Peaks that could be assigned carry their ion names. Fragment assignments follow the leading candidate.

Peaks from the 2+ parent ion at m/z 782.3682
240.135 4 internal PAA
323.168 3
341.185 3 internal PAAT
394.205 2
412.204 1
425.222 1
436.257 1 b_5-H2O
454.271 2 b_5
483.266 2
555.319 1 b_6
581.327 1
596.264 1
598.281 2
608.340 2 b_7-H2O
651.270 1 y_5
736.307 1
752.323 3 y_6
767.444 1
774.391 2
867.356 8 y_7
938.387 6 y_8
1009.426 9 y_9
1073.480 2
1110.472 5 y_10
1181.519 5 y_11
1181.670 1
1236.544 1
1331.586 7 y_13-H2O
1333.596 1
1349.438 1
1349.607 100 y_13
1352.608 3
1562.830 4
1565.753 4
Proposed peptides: {"TLPAATAADTDETMR": 0.99}
Calculated mass: 1562.7246 Da
Precursor mass error: -1.8 ppm
Share of listed intensity explained: 82%
Bonds covered: 8 of 14
From protein: Type IV secretion system putative lipoprotein virB7 (SAMN05444388_10113, A0A1M5FMN5)
Location: 274-288
Precursor neutral mass: 1562.722 Da
Specificity: one end was not made by the enzyme
Order taken from the database: T1-L2, P3-A4, D11-R15

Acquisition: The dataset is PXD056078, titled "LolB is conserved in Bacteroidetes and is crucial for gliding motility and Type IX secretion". The sample originates from Flavobacterium johnsoniae. Digestion was done with trypsin. Source instrument: timsTOF Pro.